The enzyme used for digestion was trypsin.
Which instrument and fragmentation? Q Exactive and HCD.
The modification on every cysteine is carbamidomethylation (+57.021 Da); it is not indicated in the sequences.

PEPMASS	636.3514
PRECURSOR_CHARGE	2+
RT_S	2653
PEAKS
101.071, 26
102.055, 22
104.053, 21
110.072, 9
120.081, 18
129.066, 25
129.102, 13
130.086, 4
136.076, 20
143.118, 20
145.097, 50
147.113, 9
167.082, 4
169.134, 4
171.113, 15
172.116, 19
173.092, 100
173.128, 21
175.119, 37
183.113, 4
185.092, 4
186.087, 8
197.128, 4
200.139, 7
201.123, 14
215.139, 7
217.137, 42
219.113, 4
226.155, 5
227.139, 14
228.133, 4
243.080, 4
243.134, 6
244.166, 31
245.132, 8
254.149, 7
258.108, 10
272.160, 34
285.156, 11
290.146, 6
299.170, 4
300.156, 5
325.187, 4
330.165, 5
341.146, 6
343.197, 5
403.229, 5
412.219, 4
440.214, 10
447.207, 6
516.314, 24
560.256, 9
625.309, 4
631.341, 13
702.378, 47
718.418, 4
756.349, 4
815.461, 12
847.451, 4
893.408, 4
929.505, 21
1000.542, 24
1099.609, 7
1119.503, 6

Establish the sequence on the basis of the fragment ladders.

Precursor (2+) at m/z 636.3514: neutral mass 1270.688 Da.

Stepping through the y ions from the C-terminus, beginning from water plus a proton (19.018):
y1 175.119: +156.101 = R
y2 290.146: +115.027 = D
y3 403.229: +113.083 = L/I
y4 516.314: +113.085 = L/I
y5 631.341: +115.027 = D
y6 702.378: +71.037 = A
y7 815.461: +113.083 = L/I
y8 929.505: +114.044 = N
y9 1000.542: +71.037 = A
y10 1099.609: +99.067 = V
Last y -> MH+ (whole peptide): 172.09 = possibly A + T

From a start of one proton (1.007), the b ions read from the N-terminal end:
b2 173.092: +172.085 = possibly A + T
b3 272.160: +99.068 = V
b4 343.197: +71.037 = A

Result: {172.085}VANLADLLDR, incomplete where a mass is shown. Any L could be I.

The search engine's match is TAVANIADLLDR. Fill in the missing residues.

172.085 Da is TA, whose residues add up to 172.085.
Calculated mass 1270.688 Da; observed 1270.688 Da.

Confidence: secure
Fragment matches:
AV-CO internal 143.118
a2+ 145.097
AV internal 171.113
b2+ 173.092
y1+ 175.119
AN internal 186.087
NI-CO internal 200.139
NI internal 228.133
a3+ 244.166
b3-H2O+ 254.149
b3+ 272.160
VAN internal 285.156
y2+ 290.146
ANI internal 299.170
IAD internal 300.156
b4-H2O+ 325.187
b4+ 343.197
y3+ 403.229
b5-NH3+ 440.214
y4+ 516.314
y5+ 631.341
y6+ 702.378
y7+ 815.461
y8+ 929.505
y9+ 1000.542
y10+ 1099.609